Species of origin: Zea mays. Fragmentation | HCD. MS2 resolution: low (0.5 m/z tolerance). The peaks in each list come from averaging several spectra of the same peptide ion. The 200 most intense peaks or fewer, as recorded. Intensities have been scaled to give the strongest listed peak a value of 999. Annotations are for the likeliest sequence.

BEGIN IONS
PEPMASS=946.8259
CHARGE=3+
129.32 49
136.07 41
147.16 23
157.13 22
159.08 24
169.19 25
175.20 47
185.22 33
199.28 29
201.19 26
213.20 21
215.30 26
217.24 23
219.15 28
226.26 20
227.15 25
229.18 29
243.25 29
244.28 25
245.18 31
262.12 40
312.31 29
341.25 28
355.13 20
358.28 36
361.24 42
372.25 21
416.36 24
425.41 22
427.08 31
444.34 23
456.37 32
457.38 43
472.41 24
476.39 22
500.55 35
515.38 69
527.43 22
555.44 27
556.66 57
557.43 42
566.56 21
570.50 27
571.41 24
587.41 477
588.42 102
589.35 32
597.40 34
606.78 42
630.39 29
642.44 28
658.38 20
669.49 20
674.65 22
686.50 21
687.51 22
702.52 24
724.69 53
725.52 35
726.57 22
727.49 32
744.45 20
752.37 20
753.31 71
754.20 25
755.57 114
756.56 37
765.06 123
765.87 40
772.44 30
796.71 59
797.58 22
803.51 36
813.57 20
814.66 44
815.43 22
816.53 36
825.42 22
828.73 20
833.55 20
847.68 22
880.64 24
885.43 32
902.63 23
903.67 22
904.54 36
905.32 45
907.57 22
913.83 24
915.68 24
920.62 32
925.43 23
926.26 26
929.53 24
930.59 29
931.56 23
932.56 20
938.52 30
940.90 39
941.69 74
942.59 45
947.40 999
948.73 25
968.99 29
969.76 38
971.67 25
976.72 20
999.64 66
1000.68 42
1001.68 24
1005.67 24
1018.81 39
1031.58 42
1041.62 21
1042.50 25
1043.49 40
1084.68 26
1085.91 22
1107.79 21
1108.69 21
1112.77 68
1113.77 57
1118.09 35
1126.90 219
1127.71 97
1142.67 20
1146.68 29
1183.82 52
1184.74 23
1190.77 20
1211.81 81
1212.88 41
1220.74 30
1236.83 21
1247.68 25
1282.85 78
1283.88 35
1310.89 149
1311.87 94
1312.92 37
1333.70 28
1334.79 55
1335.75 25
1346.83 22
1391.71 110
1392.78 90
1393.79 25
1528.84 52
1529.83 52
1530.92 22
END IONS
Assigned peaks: {"175.20": "y1", "262.12": "y2", "361.24": "y3", "456.37": "b4", "555.44": "b5", "587.41": "y5", "588.42": "y5 isotope", "606.78": "b11^2+", "642.44": "b6", "702.52": "y6", "724.69": "b13^2+", "753.31": "b14^2+", "755.57": "b7", "756.56": "b7 isotope", "765.06": "y14^2+", "796.71": "b15^2+", "803.51": "y7", "814.66": "y15^2+", "902.63": "y8", "920.62": "y17^2+", "940.90": "precursor-18^3+", "999.64": "b9", "1000.68": "b9 isotope", "1018.81": "b19^2+", "1031.58": "y9", "1112.77": "b10", "1113.77": "b10 isotope", "1126.90": "b21^2+", "1142.67": "y21^2+", "1146.68": "y10", "1211.81": "b11", "1212.88": "b11 isotope", "1247.68": "y11", "1282.85": "a12", "1310.89": "b12", "1311.87": "b12 isotope", "1334.79": "y12", "1335.75": "y12 isotope", "1391.71": "y13", "1392.78": "y13 isotope", "1528.84": "y14", "1529.83": "y14 isotope"}
Top hit: RLGEVSIPFLVVHGSTDEVTDPEVSR
Est. probability: 99%
Could also be: -
Calculated mass: 2837.4559 Da
Matched intensity: 42%
Bond coverage: 20 of 25